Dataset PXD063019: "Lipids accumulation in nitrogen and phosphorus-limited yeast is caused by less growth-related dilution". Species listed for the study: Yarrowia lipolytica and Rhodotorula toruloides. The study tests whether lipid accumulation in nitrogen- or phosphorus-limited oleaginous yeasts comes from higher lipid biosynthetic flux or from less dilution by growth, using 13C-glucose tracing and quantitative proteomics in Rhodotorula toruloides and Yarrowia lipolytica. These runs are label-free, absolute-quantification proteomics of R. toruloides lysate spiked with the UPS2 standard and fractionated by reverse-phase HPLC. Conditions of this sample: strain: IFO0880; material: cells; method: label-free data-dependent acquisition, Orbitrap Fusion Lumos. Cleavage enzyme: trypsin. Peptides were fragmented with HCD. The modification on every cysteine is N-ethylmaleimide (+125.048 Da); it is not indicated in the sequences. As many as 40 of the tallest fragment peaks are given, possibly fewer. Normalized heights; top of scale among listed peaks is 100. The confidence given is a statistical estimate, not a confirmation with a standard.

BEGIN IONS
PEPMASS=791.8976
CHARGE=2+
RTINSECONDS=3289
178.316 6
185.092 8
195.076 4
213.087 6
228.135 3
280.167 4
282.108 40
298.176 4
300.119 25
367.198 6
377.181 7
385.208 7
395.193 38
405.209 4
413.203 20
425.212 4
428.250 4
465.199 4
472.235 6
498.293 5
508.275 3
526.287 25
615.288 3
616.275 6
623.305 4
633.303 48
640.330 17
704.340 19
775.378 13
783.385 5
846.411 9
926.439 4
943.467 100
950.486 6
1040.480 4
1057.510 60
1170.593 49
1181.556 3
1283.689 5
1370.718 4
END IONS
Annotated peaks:
y_4	405.209
y_6	633.303
y_7	704.340
y_8	775.378
y_9	846.411
y_10	943.467
y_10 2+	472.235
y_11	1057.510
y_12	1170.593
y_13	1283.689
y_14	1370.718
b_2	213.087
b_3	300.119
b_4	413.203
b_5	526.287
b_6	640.330
b_10	950.486
y_6-H2O	615.288
y_6-NH3	616.275
y_10-NH3	926.439
y_11-NH3	1040.480
b_2-H2O	195.076
b_3-H2O	282.108
b_4-H2O	395.193
b_5-H2O	508.275
b_6-NH3	623.305
a_2	185.092
a_4	385.208
a_5	498.293
precursor-NH3 2+	783.385
IN internal	228.135
PSI-H2O internal	280.167
PSI internal	298.176
SIIN internal	428.250
First choice: DPSIINPAAAPMSNGK
ID confidence: 99%
Mods: none
Molecular formula: C67H111N19O23S
Order not fixed by the main ion series: D1-P2, P11-M12, S13-K16